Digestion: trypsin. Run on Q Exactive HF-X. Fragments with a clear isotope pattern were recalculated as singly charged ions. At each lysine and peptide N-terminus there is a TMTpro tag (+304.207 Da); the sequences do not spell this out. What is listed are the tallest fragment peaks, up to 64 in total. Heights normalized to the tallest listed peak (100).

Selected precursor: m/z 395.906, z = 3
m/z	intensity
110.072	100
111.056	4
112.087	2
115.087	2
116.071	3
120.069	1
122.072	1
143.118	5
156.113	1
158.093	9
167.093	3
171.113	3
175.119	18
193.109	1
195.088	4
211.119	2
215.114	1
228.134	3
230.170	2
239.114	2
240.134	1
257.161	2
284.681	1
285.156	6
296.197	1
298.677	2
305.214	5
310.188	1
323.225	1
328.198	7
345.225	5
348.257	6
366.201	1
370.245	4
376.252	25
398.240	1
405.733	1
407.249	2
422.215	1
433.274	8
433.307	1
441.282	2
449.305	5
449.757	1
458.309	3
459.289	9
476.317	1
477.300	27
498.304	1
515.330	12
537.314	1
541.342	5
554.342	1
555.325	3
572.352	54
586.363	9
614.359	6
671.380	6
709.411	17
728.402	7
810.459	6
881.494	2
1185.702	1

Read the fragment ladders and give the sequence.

Charge 3+ and m/z 395.906 put the neutral mass of the precursor at 1184.696 Da.

y ladder as read from the C-terminus, with water plus a proton (19.018) as the base:
y1 175.119: +156.101 = R
y3 345.225: +170.106 = a gap that may be A + V, or G + L/I (this step gives no order)
y4 458.309: +113.084 = L/I
y5 515.330: +57.021 = G
y6 572.352: +57.022 = G
y7 709.411: +137.059 = H
y8 810.459: +101.048 = T
How far from the last y ion to MH+? 375.24 = A with the terminal +304.21

Series: b; read from: N-terminus; start: a proton (1.007):
b1 376.252: +375.245 = A with the terminal +304.21
b2 477.300: +101.048 = T
b3 614.359: +137.059 = H
b4 671.380: +57.021 = G
b5 728.402: +57.022 = G

Putting the steps together: ATHGGL[170.106]R. This is not a full sequence. Each L may be isoleucine.

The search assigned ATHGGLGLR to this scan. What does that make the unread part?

170.106: GL, 170.106 by calculation
Total: 1184.695 Da calculated, 1184.696 Da from the precursor.

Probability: 99%
Fragment matches:
110.072  immonium H
572.352  y_6
477.300  b_2
376.252  b_1
175.119  y_1
709.411  y_7
515.330  y_5
459.289  b_2-H2O
158.093  y_1-NH3
586.363  a_3
728.402  b_5
328.198  y_3-NH3
671.380  b_4
285.156  internal-GGLG
614.359  b_3
348.257  a_1
810.459  y_8
345.225  y_3
449.305  a_2
305.214  tag ion
143.118  internal-GL-CO
195.088  internal-HG
171.113  internal-GL
167.093  internal-HG-CO
555.325  y_6-NH3
458.309  y_4
228.134  internal-GGL
112.087  immonium R-NH3
239.114  internal-TH
211.119  internal-TH-CO
298.677  b_3-H2O++
441.282  y_4-NH3
1185.702  prec
449.757  b_7++
498.304  y_5-NH3
405.733  y_8++